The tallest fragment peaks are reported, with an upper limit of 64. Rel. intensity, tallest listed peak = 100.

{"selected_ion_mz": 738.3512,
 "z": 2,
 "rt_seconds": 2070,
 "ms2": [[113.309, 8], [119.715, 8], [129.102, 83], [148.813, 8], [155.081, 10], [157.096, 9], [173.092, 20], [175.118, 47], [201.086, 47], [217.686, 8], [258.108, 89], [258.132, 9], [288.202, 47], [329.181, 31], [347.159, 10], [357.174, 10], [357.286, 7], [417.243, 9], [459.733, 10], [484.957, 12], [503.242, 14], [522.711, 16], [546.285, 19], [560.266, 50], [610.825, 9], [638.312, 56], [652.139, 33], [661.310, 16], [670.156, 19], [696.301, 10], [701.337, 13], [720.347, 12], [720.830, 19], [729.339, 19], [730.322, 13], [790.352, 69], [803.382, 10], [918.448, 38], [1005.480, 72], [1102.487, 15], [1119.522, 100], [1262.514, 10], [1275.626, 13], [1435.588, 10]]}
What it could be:
1. AEGVNSKEDEELR [confident, 99%]
Molecular formula: C59H98N18O26
Theoretical neutral mass: 1474.6900 Da
Share of listed intensity explained: 78%
Organism: Mus musculus
Stretches of unproven order: A1-E2
Assignments: 129.102 = int(GV-CO), 157.096 = int(GV), 173.092 = a2+, 175.118 = y1+, 201.086 = b2+, 258.108 = b3+, 288.202 = y2+, 329.181 = a4+, 357.174 = b4+, 417.243 = y3+, 459.733 = y7++, 503.242 = y8++, 546.285 = y4+, 560.266 = y9++, 638.312 = y11++, 661.310 = y5+, 729.339 = parent-H2O++, 790.352 = y6+, 918.448 = y7+, 1005.480 = y8+, 1102.487 = y9-NH3+, 1119.522 = y9+, 1275.626 = y11+

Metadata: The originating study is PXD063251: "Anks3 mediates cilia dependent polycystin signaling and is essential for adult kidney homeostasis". The analysed material came from Mus musculus. Recorded for this sample: strain: Pkd1 flox/flox; Pax8rtTA; TetOCre; material: primary kidney cell culture; extract: anti-Anks3 immunoprecipitate, 75 kDa gel band. The digest was prepared with trypsin. The mass spectrometer used for acquisition was Q Exactive Plus.